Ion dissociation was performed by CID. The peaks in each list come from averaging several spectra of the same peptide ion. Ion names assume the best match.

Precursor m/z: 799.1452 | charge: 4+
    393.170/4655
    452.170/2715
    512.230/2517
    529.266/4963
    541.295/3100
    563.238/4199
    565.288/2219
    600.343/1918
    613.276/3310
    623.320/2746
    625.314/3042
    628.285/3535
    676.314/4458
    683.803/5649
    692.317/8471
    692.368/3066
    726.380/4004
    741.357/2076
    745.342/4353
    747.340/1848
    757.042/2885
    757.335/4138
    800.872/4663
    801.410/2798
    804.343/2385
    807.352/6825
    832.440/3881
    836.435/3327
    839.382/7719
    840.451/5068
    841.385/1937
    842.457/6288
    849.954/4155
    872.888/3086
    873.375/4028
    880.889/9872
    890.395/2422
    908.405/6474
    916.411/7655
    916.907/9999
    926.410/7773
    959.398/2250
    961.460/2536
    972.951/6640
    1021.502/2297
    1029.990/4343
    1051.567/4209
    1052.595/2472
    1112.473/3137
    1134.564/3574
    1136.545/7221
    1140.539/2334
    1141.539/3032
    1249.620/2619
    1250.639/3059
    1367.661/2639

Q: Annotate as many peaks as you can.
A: y5 541.295 | y7 +AN 726.380 | y11 1140.539 | y12²⁺ +D 628.285 | y13²⁺ +Q 692.317 | y15²⁺ +TE 807.352 | y16²⁺ +F 880.889 | y17²⁺ +A 916.411 | y18²⁺ +L 972.951 | y21²⁺ +PLL 1134.564 | b5 563.238 | b6 +I 676.314 | b7 +Y 839.382 | b8 +S 926.410 | b10 +PL 1136.545 | b11 +L 1249.620 | y13-NH3²⁺ 683.803 | b8-H2O 908.405 | y17²⁺ M+1 916.907 | y11 M+1 1141.539 | b11 M+1 1250.639

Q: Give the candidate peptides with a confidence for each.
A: TFGQEIYSPLLLAFTEQDGGNWANSHVAK, probability 99%

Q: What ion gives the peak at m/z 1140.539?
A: The peak at m/z 1140.539 belongs to y11, i.e. the last 11 residues (GGNWANSHVAK), charge 1+.

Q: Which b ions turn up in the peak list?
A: b5, b6, b7, b8, b10 and b11.

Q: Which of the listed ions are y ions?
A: y5, y7, y11, y12, y13, y15, y16, y17, y18 and y21.